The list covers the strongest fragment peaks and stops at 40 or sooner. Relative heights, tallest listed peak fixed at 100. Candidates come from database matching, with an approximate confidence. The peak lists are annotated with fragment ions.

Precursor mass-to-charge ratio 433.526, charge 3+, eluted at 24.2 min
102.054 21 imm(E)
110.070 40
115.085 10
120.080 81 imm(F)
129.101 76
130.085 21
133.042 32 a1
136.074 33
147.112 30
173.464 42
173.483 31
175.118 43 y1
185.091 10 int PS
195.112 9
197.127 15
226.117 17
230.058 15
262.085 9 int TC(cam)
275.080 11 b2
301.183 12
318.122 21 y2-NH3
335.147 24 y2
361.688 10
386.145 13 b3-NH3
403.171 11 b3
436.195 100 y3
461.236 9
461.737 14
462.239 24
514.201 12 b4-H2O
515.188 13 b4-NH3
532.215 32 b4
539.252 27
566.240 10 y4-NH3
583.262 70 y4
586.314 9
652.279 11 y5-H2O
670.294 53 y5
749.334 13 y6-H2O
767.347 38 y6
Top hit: C(cam)NKEPSFTC(cam)R
Confidence: 99%
Monoisotopic mass: 1297.5543 Da
Intensity explained: 58%
Bond coverage: 8 of 9
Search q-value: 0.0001
Protein: Plasminogen (H4Q32_015078, A0ABQ8LNH7)
Location: 60-69
Precursor neutral mass: 1297.556 Da
Stretches of unproven order: C1-N2

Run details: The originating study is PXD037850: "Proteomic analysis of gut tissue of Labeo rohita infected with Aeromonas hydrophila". The sample was obtained from Labeo rohita. Protease for the digest: trypsin. Acquisition details: instrument Orbitrap Fusion, fragmentation HCD.